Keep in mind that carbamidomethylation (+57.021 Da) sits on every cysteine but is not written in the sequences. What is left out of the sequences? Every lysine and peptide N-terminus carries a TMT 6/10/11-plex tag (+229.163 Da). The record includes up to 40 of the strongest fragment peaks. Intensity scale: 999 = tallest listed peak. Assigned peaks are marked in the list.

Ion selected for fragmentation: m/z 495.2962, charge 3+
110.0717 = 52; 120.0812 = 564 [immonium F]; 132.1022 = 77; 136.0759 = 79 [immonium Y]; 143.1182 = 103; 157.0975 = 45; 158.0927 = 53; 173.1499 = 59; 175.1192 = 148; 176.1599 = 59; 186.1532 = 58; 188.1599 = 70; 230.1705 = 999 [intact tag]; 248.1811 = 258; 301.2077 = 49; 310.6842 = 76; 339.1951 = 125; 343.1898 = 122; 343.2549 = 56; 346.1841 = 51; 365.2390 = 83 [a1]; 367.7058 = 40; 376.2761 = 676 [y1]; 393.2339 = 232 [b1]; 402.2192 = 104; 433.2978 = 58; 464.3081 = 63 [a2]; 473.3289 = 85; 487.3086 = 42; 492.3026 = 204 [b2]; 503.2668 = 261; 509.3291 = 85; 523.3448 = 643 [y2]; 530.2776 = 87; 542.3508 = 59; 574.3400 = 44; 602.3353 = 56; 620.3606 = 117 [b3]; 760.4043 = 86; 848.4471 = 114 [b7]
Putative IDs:
1) YVQGGGGIFK - 99%
Modified residues: only the fixed ones
Elemental formula: C64[13C]8H112N14[15N]2O17
Error: +4.5 ppm
Neutral mass: 1482.867 Da
Residues the ladder does not order: none

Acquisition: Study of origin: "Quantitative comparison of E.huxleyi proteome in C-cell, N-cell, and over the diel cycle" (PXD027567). Sampled organism(s): Emiliania huxleyi. Digestion protease: trypsin. Peptides were fragmented with HCD and the spectra were recorded on Q Exactive HF.